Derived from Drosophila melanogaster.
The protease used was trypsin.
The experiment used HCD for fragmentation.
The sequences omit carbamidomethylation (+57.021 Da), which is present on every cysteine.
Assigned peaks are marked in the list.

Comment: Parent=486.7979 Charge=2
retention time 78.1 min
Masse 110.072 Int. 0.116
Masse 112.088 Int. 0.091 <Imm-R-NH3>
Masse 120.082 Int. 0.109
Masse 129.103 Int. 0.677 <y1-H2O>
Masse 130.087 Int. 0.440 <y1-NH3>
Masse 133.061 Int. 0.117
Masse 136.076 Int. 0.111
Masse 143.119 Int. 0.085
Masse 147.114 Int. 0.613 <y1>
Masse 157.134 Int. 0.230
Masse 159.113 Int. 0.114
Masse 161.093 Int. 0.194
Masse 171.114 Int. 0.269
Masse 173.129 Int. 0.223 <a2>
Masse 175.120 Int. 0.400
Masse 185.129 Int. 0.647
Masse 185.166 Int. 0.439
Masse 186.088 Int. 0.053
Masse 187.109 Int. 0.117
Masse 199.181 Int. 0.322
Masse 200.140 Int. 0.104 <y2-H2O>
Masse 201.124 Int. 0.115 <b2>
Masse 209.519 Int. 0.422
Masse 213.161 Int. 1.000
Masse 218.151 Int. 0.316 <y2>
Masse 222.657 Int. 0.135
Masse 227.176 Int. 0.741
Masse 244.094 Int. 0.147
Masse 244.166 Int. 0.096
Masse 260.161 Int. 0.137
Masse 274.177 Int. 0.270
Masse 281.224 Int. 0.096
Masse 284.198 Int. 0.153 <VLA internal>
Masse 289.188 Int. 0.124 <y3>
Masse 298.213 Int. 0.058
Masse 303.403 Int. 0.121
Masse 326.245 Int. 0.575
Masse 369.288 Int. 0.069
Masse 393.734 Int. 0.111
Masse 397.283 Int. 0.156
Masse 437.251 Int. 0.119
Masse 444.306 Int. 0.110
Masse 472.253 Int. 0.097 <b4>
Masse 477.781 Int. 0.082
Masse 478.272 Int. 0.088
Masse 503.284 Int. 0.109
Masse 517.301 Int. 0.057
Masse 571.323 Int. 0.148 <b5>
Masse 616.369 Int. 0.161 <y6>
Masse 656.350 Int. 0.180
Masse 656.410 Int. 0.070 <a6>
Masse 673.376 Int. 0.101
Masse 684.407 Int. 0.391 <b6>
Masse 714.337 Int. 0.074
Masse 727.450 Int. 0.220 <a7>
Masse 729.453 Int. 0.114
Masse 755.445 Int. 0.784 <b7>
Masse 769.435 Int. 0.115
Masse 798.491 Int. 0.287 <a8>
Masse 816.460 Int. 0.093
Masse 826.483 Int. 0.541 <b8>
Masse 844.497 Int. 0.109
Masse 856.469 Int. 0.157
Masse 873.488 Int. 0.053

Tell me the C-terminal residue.
Lysine, written K.

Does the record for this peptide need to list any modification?
No reportable modification.

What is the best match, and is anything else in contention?
SLRDVLAAK
ID confidence: 99%

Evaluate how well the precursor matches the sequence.
Compared with the calculated m/z (486.7955), the error amounts to +5.0 ppm.

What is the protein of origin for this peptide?
Probable citrate synthase, mitochondrial (Cs1, Q9W401), residues 33 to 41 (other genes whose proteins hold it: 1).

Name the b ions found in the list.
b2, b4, b5, b6, b7 and b8.

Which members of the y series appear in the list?
y1, y2, y3 and y6.